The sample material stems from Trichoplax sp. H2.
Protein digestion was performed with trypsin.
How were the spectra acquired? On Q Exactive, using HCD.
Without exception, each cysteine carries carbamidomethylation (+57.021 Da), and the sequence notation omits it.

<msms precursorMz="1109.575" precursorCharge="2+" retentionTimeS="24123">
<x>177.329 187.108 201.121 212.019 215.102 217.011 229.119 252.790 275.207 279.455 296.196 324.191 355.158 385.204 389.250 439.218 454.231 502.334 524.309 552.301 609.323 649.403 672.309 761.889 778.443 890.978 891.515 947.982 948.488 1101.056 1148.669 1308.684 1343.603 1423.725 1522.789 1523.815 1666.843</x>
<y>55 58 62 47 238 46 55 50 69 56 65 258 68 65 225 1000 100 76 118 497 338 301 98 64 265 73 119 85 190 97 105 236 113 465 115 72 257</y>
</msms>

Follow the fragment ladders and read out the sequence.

The neutral mass is 2217.135 Da for the 2+ precursor at m/z 1109.575.

y ions in order from the C-terminus, measured from water plus a proton (19.018):
y2 275.207: +256.189 = tentatively K + K
y3 389.250: +114.043 = N
y4 502.334: +113.084 = L/I
y5 649.403: +147.069 = F
y6 778.443: +129.040 = E
y? 1148.669: +370.226 = an unassigned stretch
y? 1308.684: +160.015 = C(+57.02)
y? 1423.725: +115.041 = D
y? 1522.789: +99.064 = V
y? 1666.843: +144.054 = perhaps G + S (order unknown)
End of the y ladder to MH+: 551.30 = an unassigned stretch

In the b series, reading runs from the N-terminus and begins at a proton (1.007):
b? 324.191: +323.184 = an unassigned stretch
b? 439.218: +115.027 = D
b? 552.301: +113.083 = L/I
b? 609.323: +57.022 = G

From b 609.323, y 1522.789 and the neutral mass: 87.04 = S

Combined: [323.184]DLGSVDC[370.226]EFLN[256.189]. These steps give only the mass of each gap. Any L could be I.

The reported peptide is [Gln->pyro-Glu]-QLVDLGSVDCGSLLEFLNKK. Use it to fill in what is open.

323.184: [Gln->pyro-Glu]-QLV, 323.185 by calculation
370.226: GSLL, 370.222 by calculation
256.189: KK, 256.190 by calculation
Calculated mass 2217.135 Da; observed 2217.135 Da.

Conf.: 99%
Fragment matches: 187.108 int. SV; 215.102 int. VD; 229.119 int. DL; 275.207 y2+; 296.196 a3+; 324.191 b3+; 389.250 y3+; 439.218 b4+; 502.334 y4+; 524.309 a5+; 552.301 b5+; 609.323 b6+; 649.403 y5+; 778.443 y6+; 947.982 y17++; 948.488 y17++ M+1; 1101.056 precursor-NH3++; 1148.669 y10+; 1308.684 y11+; 1423.725 y12+; 1522.789 y13+; 1666.843 y15+